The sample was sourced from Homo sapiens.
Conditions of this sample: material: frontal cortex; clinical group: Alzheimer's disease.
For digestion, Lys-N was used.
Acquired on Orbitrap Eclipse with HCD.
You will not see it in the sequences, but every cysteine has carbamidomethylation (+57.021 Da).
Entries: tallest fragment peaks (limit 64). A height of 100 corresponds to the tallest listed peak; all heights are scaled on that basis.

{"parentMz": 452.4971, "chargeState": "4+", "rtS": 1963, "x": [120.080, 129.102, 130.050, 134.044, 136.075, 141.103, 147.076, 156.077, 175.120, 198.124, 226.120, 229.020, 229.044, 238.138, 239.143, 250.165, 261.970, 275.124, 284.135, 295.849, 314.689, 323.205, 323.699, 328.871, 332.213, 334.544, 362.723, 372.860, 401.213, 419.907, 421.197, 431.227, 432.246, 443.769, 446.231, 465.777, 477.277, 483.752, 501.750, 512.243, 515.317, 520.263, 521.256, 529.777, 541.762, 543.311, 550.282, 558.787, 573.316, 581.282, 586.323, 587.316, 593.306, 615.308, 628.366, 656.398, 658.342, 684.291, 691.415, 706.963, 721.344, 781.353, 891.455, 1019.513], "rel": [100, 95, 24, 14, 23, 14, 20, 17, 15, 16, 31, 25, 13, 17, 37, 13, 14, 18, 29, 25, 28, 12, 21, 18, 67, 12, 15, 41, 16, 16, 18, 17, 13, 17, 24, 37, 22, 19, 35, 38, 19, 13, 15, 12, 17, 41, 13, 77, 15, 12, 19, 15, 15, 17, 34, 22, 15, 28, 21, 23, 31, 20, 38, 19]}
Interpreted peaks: 477.277 [y4], 239.143 [y4^2+], 721.344 [y6], 891.455 [y8], 446.231 [y8^2+], 1019.513 [y9], 558.787 [y10^2+], 372.860 [y10^3+], 129.102 [b2^2+], 691.415 [b6], 501.750 [y9-NH3^2+], 120.080 [F immonium]
Shortlist: {"KKSSLFPQGLEDSKRS": "strong, 90%"}
Molecular formula: C78H131N23O26
Theoretical neutral mass: 1805.9636 Da
Error: -2.4 ppm
Cleavages seen: 6 of 15
Protein: Glutamate receptor ionotropic, NMDA 2A (GRIN2A, Q12879)
Residues: 1339-1354
Order taken from the database: S3-F6, G9-L10, E11-D12, S13-S16